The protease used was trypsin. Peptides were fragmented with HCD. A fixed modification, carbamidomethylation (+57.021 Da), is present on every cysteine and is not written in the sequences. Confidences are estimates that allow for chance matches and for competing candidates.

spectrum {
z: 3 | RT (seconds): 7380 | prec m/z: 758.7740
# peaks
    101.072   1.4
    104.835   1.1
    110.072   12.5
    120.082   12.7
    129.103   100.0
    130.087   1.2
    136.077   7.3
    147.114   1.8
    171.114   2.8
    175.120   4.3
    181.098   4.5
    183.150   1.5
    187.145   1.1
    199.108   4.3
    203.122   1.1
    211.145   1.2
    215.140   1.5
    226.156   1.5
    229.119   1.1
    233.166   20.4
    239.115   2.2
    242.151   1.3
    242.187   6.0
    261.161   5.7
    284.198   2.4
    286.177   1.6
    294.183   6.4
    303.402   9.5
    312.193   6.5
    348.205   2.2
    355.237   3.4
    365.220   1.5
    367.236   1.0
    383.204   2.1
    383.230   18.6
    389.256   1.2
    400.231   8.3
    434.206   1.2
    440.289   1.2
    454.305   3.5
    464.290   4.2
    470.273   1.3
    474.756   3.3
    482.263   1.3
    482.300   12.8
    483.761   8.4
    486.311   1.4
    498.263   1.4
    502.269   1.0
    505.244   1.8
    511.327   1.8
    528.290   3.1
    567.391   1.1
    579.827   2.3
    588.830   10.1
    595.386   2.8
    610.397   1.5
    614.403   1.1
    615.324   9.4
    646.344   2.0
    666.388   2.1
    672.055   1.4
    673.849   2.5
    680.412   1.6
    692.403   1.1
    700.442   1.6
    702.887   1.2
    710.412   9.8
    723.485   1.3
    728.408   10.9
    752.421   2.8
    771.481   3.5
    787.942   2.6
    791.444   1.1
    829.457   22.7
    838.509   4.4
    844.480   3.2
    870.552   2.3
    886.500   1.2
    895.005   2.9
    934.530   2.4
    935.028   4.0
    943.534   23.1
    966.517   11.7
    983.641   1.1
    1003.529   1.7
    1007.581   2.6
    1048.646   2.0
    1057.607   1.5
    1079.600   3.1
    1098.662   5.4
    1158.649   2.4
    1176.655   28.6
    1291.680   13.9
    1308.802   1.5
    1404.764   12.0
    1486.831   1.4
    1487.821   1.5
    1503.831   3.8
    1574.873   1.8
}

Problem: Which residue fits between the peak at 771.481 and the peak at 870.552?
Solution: It works out to 99.071, which fits valine (V) (residue mass 99.068).

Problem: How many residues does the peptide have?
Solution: The peptide is 20 residues long.

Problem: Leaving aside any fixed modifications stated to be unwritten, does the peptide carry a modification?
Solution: No, none to report.

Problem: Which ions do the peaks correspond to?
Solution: 175.120 -> y1 +R; 400.231 -> y3 +PQ; 528.290 -> y4 +Q; 615.324 -> y5 +S; 728.408 -> y6 +L; 829.457 -> y7 +T; 966.517 -> y8 +H; 483.761 -> y8++; 1079.600 -> y9 +L; 1176.655 -> y10 +P; 588.830 -> y10++; 1291.680 -> y11 +D; 646.344 -> y11++; 1404.764 -> y12 +I; 702.887 -> y12++; 1503.831 -> y13 +V; 752.421 -> y13++; 1574.873 -> y14 +A; 787.942 -> y14++; 844.480 -> y15++ +L; 895.005 -> y16++ +T; 943.534 -> y17++ +P; 1007.581 -> y18++ +K; 672.055 -> y18+++; 261.161 -> b2 +FL; 389.256 -> b3 +K; 486.311 -> b4 +P; 294.183 -> b5++ +T; 700.442 -> b6 +L; 771.481 -> b7 +A; 870.552 -> b8 +V; 983.641 -> b9 +I; 1098.662 -> b10 +D; 1308.802 -> b12 +PL; 383.204 -> y3-NH3; 474.756 -> y8-H2O++; 1158.649 -> y10-H2O; 579.827 -> y10-H2O++; 886.500 -> y16-NH3++; 934.530 -> y17-H2O++; 935.028 -> y17-NH3++; 233.166 -> a2; 171.114 -> internal AV; 181.098 -> internal PT-H2O; 183.150 -> internal PL-CO; 187.145 -> internal TL-CO; 199.108 -> internal PT; 211.145 -> internal PL; 215.140 -> internal TL; 226.156 -> internal KP; 229.119 -> internal ID; 239.115 -> internal HT; 242.187 -> internal LK; 284.198 -> internal LAV; 286.177 -> internal TLA; 312.193 -> internal PTL; 348.205 -> internal PLH; 383.230 -> internal PTLA; 440.289 -> internal LKPT; 482.300 -> internal PTLAV; 595.386 -> internal PTLAVI; 101.072 -> imm Q; 110.072 -> imm H; 120.082 -> imm F

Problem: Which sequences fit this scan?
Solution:
  FLKPTLAVIDPLHTLSQPQR (prob. 99%)